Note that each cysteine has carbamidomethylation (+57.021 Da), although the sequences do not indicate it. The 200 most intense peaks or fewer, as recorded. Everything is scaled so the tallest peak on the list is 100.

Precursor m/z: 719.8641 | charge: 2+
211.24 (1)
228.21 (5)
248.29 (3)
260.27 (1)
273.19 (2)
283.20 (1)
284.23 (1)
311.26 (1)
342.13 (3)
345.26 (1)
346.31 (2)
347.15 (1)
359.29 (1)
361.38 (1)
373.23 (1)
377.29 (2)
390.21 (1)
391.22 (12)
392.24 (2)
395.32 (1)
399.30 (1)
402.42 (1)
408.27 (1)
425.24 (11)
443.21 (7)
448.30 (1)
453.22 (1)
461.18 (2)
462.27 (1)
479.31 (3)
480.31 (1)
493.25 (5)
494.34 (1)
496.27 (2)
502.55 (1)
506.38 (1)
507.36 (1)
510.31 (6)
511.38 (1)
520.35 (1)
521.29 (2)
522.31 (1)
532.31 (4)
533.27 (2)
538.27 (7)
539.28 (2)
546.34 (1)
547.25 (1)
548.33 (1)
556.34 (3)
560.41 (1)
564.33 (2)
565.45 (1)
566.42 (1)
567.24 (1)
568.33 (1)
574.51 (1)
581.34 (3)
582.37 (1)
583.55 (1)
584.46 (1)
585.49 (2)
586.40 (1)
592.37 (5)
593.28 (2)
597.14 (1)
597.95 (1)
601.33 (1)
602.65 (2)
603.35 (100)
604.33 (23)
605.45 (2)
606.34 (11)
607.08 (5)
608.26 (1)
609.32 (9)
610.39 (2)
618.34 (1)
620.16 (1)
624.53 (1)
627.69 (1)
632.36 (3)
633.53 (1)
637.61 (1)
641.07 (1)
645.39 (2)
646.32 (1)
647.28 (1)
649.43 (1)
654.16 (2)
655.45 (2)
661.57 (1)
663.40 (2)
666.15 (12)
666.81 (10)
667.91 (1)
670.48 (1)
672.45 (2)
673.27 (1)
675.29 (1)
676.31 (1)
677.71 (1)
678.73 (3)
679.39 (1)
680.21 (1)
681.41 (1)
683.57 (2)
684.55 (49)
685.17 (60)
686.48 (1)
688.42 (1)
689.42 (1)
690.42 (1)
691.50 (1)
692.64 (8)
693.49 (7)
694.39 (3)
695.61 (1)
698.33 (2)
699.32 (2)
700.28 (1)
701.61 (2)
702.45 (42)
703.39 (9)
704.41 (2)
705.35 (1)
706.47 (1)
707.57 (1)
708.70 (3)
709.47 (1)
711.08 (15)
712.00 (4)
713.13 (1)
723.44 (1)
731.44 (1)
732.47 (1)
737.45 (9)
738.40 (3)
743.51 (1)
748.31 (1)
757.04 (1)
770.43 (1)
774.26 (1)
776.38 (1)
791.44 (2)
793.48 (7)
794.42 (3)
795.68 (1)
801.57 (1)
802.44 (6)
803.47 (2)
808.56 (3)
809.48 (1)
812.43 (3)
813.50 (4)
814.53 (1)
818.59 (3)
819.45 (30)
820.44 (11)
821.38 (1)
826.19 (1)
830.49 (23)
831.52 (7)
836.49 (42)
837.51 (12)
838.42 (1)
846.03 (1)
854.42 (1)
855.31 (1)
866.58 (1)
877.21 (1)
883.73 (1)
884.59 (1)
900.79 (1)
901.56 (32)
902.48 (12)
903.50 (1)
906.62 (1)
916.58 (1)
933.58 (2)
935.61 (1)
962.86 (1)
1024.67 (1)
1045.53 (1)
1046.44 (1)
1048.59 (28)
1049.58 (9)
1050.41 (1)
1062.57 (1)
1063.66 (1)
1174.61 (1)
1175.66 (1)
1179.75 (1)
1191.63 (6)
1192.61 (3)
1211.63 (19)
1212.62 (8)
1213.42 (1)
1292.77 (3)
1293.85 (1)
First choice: LNYFAQVPEETK, 0.99
Chemical formula: C66H99N15O21
Calculated monoisotopic mass: 1437.7140 Da
Precursor error: -0.2 ppm
Intensity explained: 60%
Backbone bonds with an ion: 8 of 11
Protein match: Glutamate--tRNA ligase (gltX, A0ABT5UKU7)
Location: 376-387
Organism: Eubacterium limosum
Order not fixed by the main ion series: L1-N2, P8-E10
Labelled peaks: y2 = 248.29 | y5 = 603.35 | y6 = 702.45 | y7 = 830.49 | y8 = 901.56 | y9 = 1048.59 | y10 = 1211.63 | y10²⁺ = 606.34 | b2 = 228.21 | b3 = 391.22 | b4 = 538.27 | b5 = 609.32 | b6 = 737.45 | b7 = 836.49 | b10 = 1191.63 | b11 = 1292.77 | y7-H2O = 812.43 | y7-NH3 = 813.50 | b4-NH3 = 521.29 | b5-NH3 = 592.37 | b7-H2O = 818.59 | b7-NH3 = 819.45 | a4 = 510.31 | a5 = 581.34 | a7 = 808.56 | prec-H2O²⁺ = 711.08 | b3 13C = 392.24 | b4-NH3 13C = 522.31 | b4 13C = 539.28 | b5-NH3 13C = 593.28 | y5 13C = 604.33 | b5 13C = 610.39 | y6 13C = 703.39 | b6 13C = 738.40 | y7-NH3 13C = 814.53 | b7-NH3 13C = 820.44 | y7 13C = 831.52 | b7 13C = 837.51 | y8 13C = 902.48 | y9 13C = 1049.58 | b10 13C = 1192.61 | y10 13C = 1212.62 | b11 13C = 1293.85

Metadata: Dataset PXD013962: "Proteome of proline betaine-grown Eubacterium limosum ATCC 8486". The sample was obtained from Eubacterium limosum. The sample: strain: ATCC 8486; material: cells; medium: defined medium with 50 mM proline betaine; treatment: growth substrate proline betaine. Digested with trypsin. The data come from Orbitrap Fusion. Fragment tolerance: 0.5 m/z.